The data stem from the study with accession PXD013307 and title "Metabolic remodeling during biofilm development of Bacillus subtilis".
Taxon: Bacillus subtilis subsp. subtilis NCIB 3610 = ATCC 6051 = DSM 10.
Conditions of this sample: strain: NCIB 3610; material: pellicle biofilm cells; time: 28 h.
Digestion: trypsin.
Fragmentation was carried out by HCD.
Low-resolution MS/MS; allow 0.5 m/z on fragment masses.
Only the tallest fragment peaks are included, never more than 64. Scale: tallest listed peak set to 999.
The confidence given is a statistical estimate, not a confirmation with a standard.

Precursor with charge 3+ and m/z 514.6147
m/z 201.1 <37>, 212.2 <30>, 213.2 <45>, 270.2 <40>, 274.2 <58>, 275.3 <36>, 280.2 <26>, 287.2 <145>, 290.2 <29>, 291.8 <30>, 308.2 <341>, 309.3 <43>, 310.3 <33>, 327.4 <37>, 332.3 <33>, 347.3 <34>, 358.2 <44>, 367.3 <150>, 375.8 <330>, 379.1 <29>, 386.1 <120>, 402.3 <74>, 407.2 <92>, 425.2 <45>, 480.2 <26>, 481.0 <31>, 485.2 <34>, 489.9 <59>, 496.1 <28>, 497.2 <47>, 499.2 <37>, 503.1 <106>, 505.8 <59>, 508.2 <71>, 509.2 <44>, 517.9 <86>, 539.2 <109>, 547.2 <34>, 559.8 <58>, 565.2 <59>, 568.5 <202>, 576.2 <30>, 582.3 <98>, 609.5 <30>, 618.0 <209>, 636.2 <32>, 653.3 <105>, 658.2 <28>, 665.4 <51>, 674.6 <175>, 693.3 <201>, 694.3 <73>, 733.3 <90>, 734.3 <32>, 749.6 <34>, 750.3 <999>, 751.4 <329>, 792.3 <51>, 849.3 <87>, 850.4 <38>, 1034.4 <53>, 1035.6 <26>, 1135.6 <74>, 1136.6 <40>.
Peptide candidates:
  GHIVTGQVPNHQVR (99%)
Formula: C66H108N24O19; Calculated monoisotopic mass: 1540.8223 Da; Mass error: +0.0 ppm; Bond coverage: 10 of 13; From protein: Putative teichuronic acid biosynthesis glycosyltransferase TuaC (tuaC, O32272); Residues: 266-279; Measured neutral mass: 1540.822 Da; Order not fixed by the main ion series: G1-H2, Q12-R14
Explained peaks: 750.3 -> y6; 308.2 -> b3; 375.8 -> y6++; 751.4 -> y6 isotope; 618.0 -> y11++; 568.5 -> y10++; 693.3 -> b7; 674.6 -> y12++; 539.2 -> y4; 653.3 -> y5; 407.2 -> b4; 733.3 -> y6-NH3; 849.3 -> y7; 517.9 -> y9++; 402.3 -> y3; 1135.6 -> y10; 694.3 -> b7 isotope; 508.2 -> b5; 565.2 -> b6; 1034.4 -> y9; 792.3 -> b8; 425.2 -> y7++; 270.2 -> y4++; 1136.6 -> y10 isotope; 850.4 -> y7 isotope; 347.3 -> b7++; 547.2 -> b6-H2O; 734.3 -> y6-NH3 isotope; 280.2 -> a3; 1035.6 -> y9 isotope